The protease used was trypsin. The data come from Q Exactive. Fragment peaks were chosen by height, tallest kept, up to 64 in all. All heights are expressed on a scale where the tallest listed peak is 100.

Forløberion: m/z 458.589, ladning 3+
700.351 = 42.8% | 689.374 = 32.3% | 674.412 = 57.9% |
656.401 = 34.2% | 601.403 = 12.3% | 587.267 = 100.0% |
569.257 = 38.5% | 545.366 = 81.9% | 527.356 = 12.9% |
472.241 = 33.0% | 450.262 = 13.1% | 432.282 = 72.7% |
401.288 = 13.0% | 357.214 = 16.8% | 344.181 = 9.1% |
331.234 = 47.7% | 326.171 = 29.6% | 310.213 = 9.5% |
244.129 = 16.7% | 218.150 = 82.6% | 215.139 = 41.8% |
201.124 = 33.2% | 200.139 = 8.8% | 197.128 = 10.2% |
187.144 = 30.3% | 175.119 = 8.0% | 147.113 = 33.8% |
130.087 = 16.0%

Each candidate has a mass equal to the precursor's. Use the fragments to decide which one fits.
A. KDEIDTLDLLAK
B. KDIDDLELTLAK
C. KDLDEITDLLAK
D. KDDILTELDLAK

The answer is B, KDIDDLELTLAK.

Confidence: near certain, 99%
What each peak is:
130.087	y1-NH3
147.113	y1
187.144	int(LT-CO)
197.128	int(LT-H2O)
200.139	y2-H2O
201.124	y2-NH3
215.139	int(LT)
218.150	y2
244.129	b2
326.171	int(ELT-H2O)
331.234	y3
344.181	int(ELT)
357.214	b3
432.282	y4
472.241	b4
527.356	y5-H2O
545.366	y5
569.257	b5-H2O
587.267	b5
656.401	y6-H2O
674.412	y6
700.351	b6